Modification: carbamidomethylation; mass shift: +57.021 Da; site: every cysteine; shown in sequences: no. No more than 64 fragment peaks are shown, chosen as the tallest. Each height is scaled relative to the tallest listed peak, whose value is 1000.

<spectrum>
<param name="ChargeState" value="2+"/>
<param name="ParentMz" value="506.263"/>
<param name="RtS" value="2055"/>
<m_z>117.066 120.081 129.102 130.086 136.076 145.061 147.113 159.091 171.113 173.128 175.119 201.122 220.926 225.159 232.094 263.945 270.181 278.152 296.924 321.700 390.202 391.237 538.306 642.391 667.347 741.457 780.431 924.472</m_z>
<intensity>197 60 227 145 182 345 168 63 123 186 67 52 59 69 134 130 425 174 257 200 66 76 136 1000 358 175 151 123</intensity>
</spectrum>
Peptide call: SGSLEFLMK [high]
Formula: C45H74N10O14S; Monoisotopic mass: 1010.5107 Da; Intensity explained: 42%; Backbone bonds with an ion: 7 of 8; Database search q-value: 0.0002; Protein's organism: Toxoplasma gondii; Precursor neutral mass: 1010.511 Da
Matched peaks: 147.113 (y1) | 278.152 (y2) | 391.237 (y3) | 538.306 (y4) | 667.347 (y5) | 780.431 (y6) | 145.061 (b2) | 232.094 (b3) | 129.102 (y1-H2O) | 130.086 (y1-NH3) | 117.066 (a2) | 390.202 (internal LEF) | 120.081 (immonium F)

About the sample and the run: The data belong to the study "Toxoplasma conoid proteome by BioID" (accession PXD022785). Derived from Toxoplasma gondii RH. enzyme=trypsin. Data acquired on Q Exactive.